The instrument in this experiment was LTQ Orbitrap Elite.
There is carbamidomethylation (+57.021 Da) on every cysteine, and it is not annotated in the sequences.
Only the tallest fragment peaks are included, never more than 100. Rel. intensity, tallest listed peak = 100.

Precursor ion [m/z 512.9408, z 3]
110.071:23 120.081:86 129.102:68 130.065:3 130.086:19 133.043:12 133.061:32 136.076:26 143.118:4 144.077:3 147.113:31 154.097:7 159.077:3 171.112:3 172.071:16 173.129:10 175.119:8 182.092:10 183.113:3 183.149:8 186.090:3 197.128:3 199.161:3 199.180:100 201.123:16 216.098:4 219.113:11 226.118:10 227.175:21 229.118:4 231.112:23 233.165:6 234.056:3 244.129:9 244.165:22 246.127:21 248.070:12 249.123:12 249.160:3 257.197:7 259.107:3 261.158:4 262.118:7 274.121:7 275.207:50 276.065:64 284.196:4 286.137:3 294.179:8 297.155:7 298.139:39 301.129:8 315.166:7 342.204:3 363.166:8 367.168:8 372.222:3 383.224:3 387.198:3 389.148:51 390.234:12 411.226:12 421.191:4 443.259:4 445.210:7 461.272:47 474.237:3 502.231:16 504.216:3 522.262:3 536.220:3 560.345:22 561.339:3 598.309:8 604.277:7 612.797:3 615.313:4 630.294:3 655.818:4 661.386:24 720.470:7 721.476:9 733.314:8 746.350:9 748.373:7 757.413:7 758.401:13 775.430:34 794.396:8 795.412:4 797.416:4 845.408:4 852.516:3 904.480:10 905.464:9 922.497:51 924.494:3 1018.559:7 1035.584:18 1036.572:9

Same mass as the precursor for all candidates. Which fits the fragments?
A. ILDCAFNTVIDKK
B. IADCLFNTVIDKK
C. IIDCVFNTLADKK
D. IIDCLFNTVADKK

D
Matching b and y ions: 9 for A, 3 for B, 11 for C and 15 for D.

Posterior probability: 99%
Assignments: immonium F (120.081), y1-H2O (129.102), y1-NH3 (130.086), immonium C(cam) (133.043), internal VA-CO (143.118), y1 (147.113), internal VA (171.112), internal TV-CO (173.129), internal TV-H2O (183.113), a2 (199.180), internal TV (201.123), internal NT (216.098), b2 (227.175), internal ID (229.118), internal LF-CO (233.165), internal DK (244.129), internal CL-CO (246.127), internal DC-CO (248.070), y2-H2O (257.197), internal LF (261.158), internal FN (262.118), internal CL (274.121), y2 (275.207), internal DC (276.065), internal VAD (286.137), internal NTV-H2O (297.155), internal NTV (315.166), b3 (342.204), internal FNT (363.166), y3-H2O (372.222), internal IDC (389.148), y3 (390.234), internal CLF (421.191), y4-H2O (443.259), y4 (461.272), a4 (474.237), b4 (502.231), internal DCLF (536.220), y5 (560.345), y5 isotope (561.339), y10²⁺ (598.309), b5 (615.313), y11²⁺ (655.818), y6 (661.386), y7-H2O (757.413), y7-NH3 (758.401), y7 (775.430), y8-H2O (904.480), y8-NH3 (905.464), y8 (922.497), y9-NH3 (1018.559), y9 (1035.584), y9 isotope (1036.572)